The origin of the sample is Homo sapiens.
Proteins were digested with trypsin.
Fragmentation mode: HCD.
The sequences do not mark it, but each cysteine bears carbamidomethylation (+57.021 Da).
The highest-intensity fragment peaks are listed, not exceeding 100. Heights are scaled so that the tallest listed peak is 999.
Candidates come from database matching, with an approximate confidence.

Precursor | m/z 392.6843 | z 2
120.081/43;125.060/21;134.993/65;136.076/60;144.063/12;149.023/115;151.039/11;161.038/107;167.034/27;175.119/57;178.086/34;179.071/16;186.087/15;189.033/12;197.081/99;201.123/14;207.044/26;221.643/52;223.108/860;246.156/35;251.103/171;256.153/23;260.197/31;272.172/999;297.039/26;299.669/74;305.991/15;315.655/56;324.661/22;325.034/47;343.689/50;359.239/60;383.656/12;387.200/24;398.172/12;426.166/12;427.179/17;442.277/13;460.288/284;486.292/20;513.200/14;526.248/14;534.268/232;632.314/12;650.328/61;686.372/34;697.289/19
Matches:
#1 SYFDPR 0.65
Precursor neutral mass: 783.354 Da
Fragment matches: y1 175.119, y2 272.172, y3 387.200, y4 534.268, b2 251.103, b3 398.172, b4 513.200, a2 223.108, int(YFD) 426.166, imm. F 120.081, imm. Y 136.076